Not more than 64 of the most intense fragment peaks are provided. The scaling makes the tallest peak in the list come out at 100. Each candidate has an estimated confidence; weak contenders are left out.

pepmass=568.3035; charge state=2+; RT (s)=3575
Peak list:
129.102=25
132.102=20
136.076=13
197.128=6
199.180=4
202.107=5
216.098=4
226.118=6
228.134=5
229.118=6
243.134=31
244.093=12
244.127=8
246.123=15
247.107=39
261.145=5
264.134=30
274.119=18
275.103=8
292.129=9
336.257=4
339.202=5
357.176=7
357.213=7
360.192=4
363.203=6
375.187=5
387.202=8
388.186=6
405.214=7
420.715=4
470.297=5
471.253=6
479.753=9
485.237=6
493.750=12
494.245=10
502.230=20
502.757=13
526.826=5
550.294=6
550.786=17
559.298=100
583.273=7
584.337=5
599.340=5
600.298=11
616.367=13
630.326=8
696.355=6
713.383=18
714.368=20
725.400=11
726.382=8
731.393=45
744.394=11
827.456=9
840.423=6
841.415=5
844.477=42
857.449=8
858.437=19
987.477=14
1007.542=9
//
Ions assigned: y1 at 132.102, y2 at 261.145, y3 at 375.187, y5 at 616.367, y6 at 731.393, y7 at 844.477, y8 at 1007.542, b2 at 292.129, b3 at 405.214, b8²⁺ at 502.757, y2-H2O at 243.134, y3-H2O at 357.176, y5-NH3 at 599.340, y6-H2O at 713.383, y6-NH3 at 714.368, y7-NH3 at 827.456, b2-H2O at 274.119, b2-NH3 at 275.103, b3-H2O at 387.202, b3-NH3 at 388.186, b4-H2O at 502.230, b5-H2O at 630.326, b6-NH3 at 744.394, b7-H2O at 857.449, b7-NH3 at 858.437, b8-NH3 at 987.477, b8-H2O²⁺ at 493.750, b8-NH3²⁺ at 494.245, a2 at 264.134, precursor-H2O²⁺ at 559.298, internal NE-CO at 216.098, internal LN at 228.134, internal ID at 229.118, internal NE at 244.093, internal DK at 244.127, internal IDK at 357.213, internal IDKL at 470.297, internal DKLN at 471.253, Y immonium at 136.076
Hits:
1. QYIDKLNEL, 99%
Formula: C51H82N12O17
Theoretical neutral mass: 1134.5921 Da
Matched intensity: 73%
Measured neutral mass: 1134.592 Da
Order not fixed by the main ion series: K5-L6

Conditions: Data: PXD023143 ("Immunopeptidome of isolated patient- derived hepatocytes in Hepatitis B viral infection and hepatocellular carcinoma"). Sample from Homo sapiens. The sample: extract: HLA-I bound peptides (immunoprecipitation). Digestion: none; peptides measured without protease treatment. Spectra were recorded on Orbitrap Fusion Lumos using HCD fragmentation.